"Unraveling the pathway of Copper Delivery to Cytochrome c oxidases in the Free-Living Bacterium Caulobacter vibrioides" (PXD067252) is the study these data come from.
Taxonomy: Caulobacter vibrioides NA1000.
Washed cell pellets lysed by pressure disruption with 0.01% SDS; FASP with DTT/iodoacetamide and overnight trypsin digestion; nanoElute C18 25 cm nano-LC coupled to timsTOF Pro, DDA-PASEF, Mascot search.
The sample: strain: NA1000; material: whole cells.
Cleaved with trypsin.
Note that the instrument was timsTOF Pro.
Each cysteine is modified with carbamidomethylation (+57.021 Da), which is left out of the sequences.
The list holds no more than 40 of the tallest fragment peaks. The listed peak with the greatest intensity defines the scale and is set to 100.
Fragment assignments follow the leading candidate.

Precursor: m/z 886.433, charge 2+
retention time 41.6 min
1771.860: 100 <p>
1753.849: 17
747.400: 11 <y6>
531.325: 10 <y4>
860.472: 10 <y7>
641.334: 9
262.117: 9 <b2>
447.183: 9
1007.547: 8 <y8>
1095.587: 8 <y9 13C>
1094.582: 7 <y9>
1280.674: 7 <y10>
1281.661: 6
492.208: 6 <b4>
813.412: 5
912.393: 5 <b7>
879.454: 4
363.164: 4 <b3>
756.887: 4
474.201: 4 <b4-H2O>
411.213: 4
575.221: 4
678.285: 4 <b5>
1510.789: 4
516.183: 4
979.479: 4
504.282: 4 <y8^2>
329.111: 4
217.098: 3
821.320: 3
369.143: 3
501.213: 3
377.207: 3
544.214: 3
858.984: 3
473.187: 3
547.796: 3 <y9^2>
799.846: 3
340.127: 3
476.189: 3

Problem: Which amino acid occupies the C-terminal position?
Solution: R, that is, arginine.

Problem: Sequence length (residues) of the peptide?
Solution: 14 residues in total.

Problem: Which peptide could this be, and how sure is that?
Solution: FNTEWSFLTDLKDR
Match confidence: 99%

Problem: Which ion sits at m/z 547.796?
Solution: m/z 547.796: y9^2, the last 9 residues (SFLTDLKDR), charge 2+.

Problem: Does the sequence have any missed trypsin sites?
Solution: 1, located after K12.